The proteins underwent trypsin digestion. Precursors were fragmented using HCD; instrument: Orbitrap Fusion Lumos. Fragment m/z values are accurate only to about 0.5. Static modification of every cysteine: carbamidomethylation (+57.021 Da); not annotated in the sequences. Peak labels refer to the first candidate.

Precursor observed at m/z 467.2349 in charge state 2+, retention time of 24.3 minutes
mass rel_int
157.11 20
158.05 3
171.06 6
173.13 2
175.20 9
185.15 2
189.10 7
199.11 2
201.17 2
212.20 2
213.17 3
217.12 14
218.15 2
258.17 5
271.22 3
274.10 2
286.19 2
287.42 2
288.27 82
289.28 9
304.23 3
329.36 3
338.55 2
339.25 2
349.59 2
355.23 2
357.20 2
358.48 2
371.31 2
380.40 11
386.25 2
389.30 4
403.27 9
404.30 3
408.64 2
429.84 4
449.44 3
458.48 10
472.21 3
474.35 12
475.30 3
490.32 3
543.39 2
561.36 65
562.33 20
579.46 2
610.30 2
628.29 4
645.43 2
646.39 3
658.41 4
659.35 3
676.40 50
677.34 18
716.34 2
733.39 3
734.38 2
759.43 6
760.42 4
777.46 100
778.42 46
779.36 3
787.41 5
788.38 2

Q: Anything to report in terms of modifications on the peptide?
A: No reportable modification.

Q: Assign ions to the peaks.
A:
157.11	b2
175.20	y1
258.17	b3
271.22	y2-NH3
288.27	y2
355.23	b4-H2O
380.40	y7-H2O++
386.25	y3-NH3
389.30	y7++
403.27	y3
404.30	y3 13C
458.48	parent-H2O++
474.35	y4
475.30	y4 13C
543.39	y5-H2O
561.36	y5
562.33	y5 13C
628.29	b7-H2O
646.39	b7
658.41	y6-H2O
676.40	y6
677.34	y6 13C
777.46	y7
778.42	y7 13C

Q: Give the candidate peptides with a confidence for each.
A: GVTDSADIR
Confidence: 99%
Runners-up: nothing close

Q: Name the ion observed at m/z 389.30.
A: Peak at m/z 389.30, assigned y7++: the last 7 residues (TDSADIR), charge 2+.

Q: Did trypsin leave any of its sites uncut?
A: No missed sites.

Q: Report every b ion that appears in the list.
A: b2, b3 and b7.

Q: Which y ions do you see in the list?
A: y1, y2, y3, y4, y5, y6 and y7.